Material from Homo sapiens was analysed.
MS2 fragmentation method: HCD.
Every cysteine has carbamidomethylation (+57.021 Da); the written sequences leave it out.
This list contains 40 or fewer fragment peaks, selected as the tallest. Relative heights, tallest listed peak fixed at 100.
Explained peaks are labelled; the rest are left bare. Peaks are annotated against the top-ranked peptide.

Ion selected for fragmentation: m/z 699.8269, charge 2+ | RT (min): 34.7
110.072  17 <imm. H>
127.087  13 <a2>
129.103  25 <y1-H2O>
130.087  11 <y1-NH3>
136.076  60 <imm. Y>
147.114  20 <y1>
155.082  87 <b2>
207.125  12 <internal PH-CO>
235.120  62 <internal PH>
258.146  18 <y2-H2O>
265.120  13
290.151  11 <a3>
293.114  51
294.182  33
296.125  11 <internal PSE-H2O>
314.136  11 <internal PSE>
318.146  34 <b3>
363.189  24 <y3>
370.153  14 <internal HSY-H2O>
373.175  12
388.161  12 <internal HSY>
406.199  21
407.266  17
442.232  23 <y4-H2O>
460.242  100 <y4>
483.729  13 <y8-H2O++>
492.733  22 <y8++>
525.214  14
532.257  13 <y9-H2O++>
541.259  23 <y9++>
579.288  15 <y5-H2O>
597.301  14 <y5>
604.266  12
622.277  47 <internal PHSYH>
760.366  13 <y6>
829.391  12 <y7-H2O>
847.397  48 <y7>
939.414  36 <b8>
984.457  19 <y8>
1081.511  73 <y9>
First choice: PGYPHSYHPSEK [99%]
Modifications: none
Formula: C64H87N17O19
Calculated monoisotopic mass: 1397.6364 Da
Bond coverage: 9 of 11
Source protein: Neuropilin-1 (NRP1, O14786)
Protein positions: 42-53
Observed mass: 1397.639 Da
Residues whose order the peaks leave open: P1-G2, S10-E11